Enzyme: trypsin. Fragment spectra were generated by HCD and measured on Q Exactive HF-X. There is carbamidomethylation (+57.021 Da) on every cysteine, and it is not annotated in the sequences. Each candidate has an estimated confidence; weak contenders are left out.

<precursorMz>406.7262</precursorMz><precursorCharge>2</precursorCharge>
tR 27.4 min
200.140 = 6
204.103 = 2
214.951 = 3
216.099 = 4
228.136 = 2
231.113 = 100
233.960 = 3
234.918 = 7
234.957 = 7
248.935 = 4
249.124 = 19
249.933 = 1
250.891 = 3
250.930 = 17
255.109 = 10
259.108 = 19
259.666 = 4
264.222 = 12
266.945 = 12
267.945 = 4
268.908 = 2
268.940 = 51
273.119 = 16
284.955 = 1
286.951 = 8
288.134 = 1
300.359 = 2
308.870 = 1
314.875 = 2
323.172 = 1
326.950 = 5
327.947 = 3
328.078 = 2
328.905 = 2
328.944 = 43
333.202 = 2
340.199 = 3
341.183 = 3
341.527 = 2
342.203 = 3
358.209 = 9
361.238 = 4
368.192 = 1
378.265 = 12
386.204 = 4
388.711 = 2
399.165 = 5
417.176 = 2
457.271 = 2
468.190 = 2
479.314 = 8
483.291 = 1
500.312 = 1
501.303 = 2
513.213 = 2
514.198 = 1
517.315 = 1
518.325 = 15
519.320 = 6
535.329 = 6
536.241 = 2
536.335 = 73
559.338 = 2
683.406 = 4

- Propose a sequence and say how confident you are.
  EFGTNIK[Label:2H(4)] (almost certain, 99%)

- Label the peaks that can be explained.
  249.124 is a2+; 255.109 is int(GTN-H2O); 259.108 is b2-H2O+; 259.666 is y5-H2O++; 264.222 is y2+; 273.119 is int(GTN); 333.202 is y6-H2O++; 342.203 is y6++; 361.238 is y3-NH3+; 378.265 is y3+; 386.204 is int(GTNI); 417.176 is b4-H2O+; 479.314 is y4+; 518.325 is y5-H2O+; 536.335 is y5+; 683.406 is y6+

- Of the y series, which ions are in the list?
  y2, y3, y4, y5 and y6.

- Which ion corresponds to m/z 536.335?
  m/z 536.335 corresponds to y5+, i.e. the last 5 residues (GTNIK), charge 1+.

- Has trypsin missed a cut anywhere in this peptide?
  The peptide contains none.

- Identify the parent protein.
  Putative endoplasmin-like protein (HSP90B2P, Q58FF3), residues 144 to 150 (other genes whose proteins hold it: 1).